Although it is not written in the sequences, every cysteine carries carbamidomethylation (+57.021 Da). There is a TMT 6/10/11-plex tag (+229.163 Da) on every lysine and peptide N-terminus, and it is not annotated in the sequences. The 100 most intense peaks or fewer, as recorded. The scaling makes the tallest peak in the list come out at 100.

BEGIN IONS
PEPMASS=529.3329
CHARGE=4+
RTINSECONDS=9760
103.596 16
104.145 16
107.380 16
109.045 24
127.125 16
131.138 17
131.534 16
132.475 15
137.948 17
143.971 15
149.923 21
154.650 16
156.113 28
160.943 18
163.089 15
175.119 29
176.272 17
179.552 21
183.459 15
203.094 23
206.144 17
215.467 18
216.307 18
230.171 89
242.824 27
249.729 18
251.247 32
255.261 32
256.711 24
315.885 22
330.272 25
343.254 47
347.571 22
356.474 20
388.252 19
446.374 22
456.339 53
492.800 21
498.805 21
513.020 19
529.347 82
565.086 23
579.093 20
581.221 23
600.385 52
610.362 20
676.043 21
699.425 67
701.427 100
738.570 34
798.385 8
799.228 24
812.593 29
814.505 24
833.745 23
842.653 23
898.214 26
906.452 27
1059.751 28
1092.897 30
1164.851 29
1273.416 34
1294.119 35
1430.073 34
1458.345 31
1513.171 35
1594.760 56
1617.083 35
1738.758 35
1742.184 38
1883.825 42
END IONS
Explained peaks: 701.427 [y6]; 230.171 [cleaved tag]; 699.425 [b5]; 456.339 [b2]; 600.385 [y5]; 343.254 [b1]; 175.119 [y1]; 131.138 [tag reporter]; 127.125 [tag reporter]
Suggested sequence: ILAGDKPFITAQILR (99%)
Elemental formula: C93[13C]8H170N22[15N]2O24 | Monoisotopic mass: 2113.3029 Da | Bonds covered: 6 of 14 | Protein: Actinin alpha (MGAL_10B074205, A0A8B6H3U1) | Position in protein: 644-658 | Species: Mytilus galloprovincialis | Neutral mass: 2113.302 Da | Order not shown by the fragments: A3-D5, K6-I9, A11-L14

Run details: This one is from Mytilus galloprovincialis. Proteins were proteolysed with trypsin. Run on LTQ Orbitrap Elite.